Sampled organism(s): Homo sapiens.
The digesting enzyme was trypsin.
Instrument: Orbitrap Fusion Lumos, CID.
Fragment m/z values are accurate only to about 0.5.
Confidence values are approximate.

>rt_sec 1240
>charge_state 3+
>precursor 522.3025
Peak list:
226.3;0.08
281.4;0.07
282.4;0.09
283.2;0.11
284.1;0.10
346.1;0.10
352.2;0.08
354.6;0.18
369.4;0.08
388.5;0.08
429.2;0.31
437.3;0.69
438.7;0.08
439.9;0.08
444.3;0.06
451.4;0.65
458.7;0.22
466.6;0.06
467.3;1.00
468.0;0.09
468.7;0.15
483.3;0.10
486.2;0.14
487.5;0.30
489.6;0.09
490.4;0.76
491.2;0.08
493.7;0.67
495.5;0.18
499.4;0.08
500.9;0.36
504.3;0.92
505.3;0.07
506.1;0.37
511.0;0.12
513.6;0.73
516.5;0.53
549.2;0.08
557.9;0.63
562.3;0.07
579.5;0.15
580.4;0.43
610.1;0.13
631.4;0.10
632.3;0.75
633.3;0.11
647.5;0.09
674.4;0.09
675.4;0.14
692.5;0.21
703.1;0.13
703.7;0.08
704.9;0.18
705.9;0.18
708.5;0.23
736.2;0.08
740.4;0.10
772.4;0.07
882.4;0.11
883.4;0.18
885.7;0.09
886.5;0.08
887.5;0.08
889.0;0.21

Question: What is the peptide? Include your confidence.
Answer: [TMTpro]-AQQPQQEK[TMTpro] (probable)

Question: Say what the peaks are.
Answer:
m/z 226.3: y1(2+)
m/z 429.2: b5(2+)
m/z 451.4: y1
m/z 467.3: y5(2+)
m/z 493.7: b6(2+)
m/z 504.3: b2
m/z 505.3: b2 isotope
m/z 516.5: parent-18(3+)
m/z 557.9: b7(2+)
m/z 562.3: y2-18
m/z 580.4: y2
m/z 632.3: b3
m/z 633.3: b3 isotope
m/z 708.5: y3

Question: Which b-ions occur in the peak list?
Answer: b2, b3, b5, b6 and b7.

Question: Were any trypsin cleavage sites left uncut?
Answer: None.

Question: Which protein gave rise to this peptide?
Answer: Putative BMP-2-inducible kinase-like protein (BMP2KL, Q5H9B9), residues 123 to 130 (not unique: other genes encoding it, 1).